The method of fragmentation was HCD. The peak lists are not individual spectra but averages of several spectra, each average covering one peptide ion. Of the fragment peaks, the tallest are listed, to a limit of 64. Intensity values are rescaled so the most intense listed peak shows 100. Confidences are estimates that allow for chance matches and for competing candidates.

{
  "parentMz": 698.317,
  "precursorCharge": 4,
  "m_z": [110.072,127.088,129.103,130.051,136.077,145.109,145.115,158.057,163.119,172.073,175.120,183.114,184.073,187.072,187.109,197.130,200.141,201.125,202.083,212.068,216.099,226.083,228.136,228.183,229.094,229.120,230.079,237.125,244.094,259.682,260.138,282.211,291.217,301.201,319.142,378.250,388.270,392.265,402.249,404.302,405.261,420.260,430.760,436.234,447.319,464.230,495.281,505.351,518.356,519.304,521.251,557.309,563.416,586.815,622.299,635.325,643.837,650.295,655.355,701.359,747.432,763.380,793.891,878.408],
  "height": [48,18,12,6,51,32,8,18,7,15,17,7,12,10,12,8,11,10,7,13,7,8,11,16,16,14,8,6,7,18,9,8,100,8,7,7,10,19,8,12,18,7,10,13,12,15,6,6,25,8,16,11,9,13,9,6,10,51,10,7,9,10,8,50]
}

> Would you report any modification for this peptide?
Yes - an iTRAQ 4-plex tag on the N-terminus, phosphorylation on S14 and an iTRAQ 4-plex tag on K22.

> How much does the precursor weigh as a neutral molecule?
2789.239 Da, where the mass equals 4 times (m/z − 1.00728).

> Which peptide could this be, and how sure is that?
(itraq4)-DGFGELDVEGENNS(ph)NEINDARK(itraq4)
Reliability: high

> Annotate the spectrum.
* 291.217 = y1
* 447.319 = y2
* 518.356 = y3
* 259.682 = y3^2
* 747.432 = y5
* 430.760 = y6^2
* 495.281 = y7^2
* 260.138 = b1
* 464.230 = b3
* 521.251 = b4
* 650.295 = b5
* 763.380 = b6
* 878.408 = b7
* 586.815 = y9-H3PO4^2
* 643.837 = y10-H3PO4^2
* 793.891 = y13-H3PO4^2
* 436.234 = a3
* 622.299 = a5
* 145.109 = cleaved tag

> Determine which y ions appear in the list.
y1, y2, y3, y5, y6 and y7.

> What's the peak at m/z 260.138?
The peak at m/z 260.138 comes from b1, that is, the first residue (D), charge 1+.

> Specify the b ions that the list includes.
b1, b3, b4, b5, b6 and b7.